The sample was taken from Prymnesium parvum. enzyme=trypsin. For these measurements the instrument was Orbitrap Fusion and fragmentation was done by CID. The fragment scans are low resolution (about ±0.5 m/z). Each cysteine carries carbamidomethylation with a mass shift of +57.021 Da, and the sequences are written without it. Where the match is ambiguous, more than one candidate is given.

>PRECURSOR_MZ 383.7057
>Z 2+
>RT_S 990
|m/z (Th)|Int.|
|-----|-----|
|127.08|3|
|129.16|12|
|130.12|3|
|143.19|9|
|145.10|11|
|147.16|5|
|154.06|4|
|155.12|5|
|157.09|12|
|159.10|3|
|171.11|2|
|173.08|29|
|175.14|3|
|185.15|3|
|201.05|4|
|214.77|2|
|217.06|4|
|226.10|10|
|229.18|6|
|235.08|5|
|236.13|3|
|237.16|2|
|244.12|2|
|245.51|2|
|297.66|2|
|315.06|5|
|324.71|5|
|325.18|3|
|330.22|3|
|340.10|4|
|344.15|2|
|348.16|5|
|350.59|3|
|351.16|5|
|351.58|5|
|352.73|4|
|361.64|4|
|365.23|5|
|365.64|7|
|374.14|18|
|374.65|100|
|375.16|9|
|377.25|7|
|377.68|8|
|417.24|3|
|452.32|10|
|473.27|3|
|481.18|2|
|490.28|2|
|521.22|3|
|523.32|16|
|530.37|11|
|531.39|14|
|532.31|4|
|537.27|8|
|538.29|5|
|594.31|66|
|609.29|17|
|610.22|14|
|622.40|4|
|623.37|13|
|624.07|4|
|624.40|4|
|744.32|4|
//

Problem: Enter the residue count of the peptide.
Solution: The peptide is 8 residues long.

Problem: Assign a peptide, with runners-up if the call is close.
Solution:
* ATAAASFK (confidence 98%)

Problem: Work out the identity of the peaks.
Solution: 374.65: precursor-H2O^2+; 594.31: y6; 173.08: b2; 523.32: y5; 129.16: y1-H2O; 145.10: a2; 452.32: y4; 226.10: b3-H2O; 155.12: b2-H2O; 315.06: b4; 147.16: y1; 473.27: b6; 244.12: b3

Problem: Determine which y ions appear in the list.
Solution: y1, y4, y5 and y6.

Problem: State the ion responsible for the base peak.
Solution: The ion precursor-H2O^2+ gives the peak at m/z 374.65; it corresponds to the whole peptide after loss of water.

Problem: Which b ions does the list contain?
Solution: b2, b3, b4 and b6.